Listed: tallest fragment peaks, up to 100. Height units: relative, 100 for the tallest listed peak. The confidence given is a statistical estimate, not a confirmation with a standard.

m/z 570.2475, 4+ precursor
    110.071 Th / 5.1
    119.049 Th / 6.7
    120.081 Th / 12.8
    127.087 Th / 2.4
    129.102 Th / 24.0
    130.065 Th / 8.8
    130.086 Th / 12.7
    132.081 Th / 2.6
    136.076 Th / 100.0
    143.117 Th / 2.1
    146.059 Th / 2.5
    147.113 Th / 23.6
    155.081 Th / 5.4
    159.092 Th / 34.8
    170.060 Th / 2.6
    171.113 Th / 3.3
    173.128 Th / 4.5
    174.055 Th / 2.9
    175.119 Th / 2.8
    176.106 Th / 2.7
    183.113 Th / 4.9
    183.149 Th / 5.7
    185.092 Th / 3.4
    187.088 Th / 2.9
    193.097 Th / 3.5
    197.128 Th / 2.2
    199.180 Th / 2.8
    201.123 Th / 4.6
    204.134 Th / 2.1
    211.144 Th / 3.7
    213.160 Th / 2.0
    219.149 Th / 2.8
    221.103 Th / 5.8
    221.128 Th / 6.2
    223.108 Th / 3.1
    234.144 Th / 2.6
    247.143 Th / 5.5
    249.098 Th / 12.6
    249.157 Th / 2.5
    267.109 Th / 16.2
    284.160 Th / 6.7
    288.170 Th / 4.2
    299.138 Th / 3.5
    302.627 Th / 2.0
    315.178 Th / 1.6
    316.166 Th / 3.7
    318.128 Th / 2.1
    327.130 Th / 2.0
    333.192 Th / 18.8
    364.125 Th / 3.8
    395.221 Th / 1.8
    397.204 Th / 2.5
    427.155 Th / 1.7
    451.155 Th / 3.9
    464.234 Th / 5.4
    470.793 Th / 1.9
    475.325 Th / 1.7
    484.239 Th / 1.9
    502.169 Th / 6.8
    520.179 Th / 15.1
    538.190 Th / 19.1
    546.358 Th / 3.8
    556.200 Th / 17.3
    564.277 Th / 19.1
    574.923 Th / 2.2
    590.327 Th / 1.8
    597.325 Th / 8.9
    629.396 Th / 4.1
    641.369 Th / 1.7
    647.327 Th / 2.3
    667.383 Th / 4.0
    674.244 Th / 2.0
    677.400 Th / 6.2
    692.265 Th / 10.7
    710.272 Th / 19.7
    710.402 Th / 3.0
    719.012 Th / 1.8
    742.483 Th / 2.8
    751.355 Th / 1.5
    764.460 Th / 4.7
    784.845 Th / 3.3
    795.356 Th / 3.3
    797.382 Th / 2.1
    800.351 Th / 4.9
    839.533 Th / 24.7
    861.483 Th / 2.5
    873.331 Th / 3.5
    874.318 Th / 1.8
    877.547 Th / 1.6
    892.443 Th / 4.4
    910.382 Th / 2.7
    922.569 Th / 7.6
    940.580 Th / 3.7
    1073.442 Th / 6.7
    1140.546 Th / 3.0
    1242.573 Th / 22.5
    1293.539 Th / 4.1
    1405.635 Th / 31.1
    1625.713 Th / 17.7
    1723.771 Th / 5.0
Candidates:
1) EHN[Deamidated]SSPGYYDGRYWTMWK (98%)
Monoisotopic mass: 2276.9586 Da
Precursor mass error: +1.0 ppm
Share of listed intensity explained: 61%
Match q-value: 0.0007
Precursor neutral mass: 2276.961 Da
Fragment annotation: 147.113 (y1), 333.192 (y2), 464.234 (y3), 751.355 (y5), 564.277 (y8^2+), 1242.573 (y9), 1405.635 (y10), 784.845 (y11^2+), 1625.713 (y12), 574.923 (y13^3+), 267.109 (b2), 556.200 (b5), 327.130 (b6^2+), 710.272 (b7), 873.331 (b8), 129.102 (y1-H2O), 130.086 (y1-NH3), 316.166 (y2-NH3), 249.098 (b2-H2O), 364.125 (b3-H2O), 451.155 (b4-H2O), 538.190 (b5-H2O), 318.128 (b6-H2O^2+), 692.265 (b7-H2O), 127.087 (internal-PG-CO), 155.081 (internal-PG), 185.092 (internal-SP), 427.155 (internal-HN[Deamidated]SS), 110.071 (imm H), 136.076 (imm Y), 159.092 (imm W)

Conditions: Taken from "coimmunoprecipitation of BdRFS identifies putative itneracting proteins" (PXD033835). The origin of the sample is Brachypodium distachyon. The sample: material: leaf; health: healthy; extract: co-immunoprecipitation eluate, in-gel trypsin digest. Peptides were produced with trypsin as the protease. The instrument used was Q Exactive HF. Fragment peaks have been charge-reduced to 1+ wherever their charge could be determined.